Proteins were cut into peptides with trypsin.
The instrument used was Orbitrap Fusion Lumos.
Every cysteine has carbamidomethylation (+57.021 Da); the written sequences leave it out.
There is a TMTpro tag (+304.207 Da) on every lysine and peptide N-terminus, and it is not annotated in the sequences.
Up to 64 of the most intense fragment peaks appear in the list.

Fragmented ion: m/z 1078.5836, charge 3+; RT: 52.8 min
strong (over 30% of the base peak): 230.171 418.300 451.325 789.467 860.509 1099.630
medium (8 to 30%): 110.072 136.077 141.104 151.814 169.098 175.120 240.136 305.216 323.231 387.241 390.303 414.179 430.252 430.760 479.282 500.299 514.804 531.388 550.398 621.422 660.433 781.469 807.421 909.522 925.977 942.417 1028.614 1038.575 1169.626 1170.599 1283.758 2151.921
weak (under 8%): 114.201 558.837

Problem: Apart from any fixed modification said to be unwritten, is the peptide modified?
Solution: No modification to report.

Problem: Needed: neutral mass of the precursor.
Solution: 3232.729 Da, from (m/z − 1.00728) × 3.

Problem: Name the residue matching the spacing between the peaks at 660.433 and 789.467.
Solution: A gap of 129.034 fits glutamate (E), residue mass 129.043.

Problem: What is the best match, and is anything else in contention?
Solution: IIEEAPAAIATPAVFEHMEQCAVK - confident

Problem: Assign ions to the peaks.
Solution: H immonium 110.072, int. AP-CO 141.104, int. AP 169.098, int. APA 240.136, tag ion 305.216, a1 390.303, int. FEH 414.179, b1 418.300, y1 451.325, b2 531.388, y2 550.398, y3 621.422, b3 660.433, y4 781.469, b4 789.467, b5 860.509, y5 909.522, b7 1028.614, y6 1038.575, b8 1099.630, y7 1169.626, b10 1283.758

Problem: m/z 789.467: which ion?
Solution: The identity of the m/z 789.467 peak is b4: the first 4 residues (IIEE), charge 1+.

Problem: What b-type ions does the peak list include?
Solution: b1, b2, b3, b4, b5, b7, b8 and b10.

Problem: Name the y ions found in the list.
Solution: y1, y2, y3, y4, y5, y6 and y7.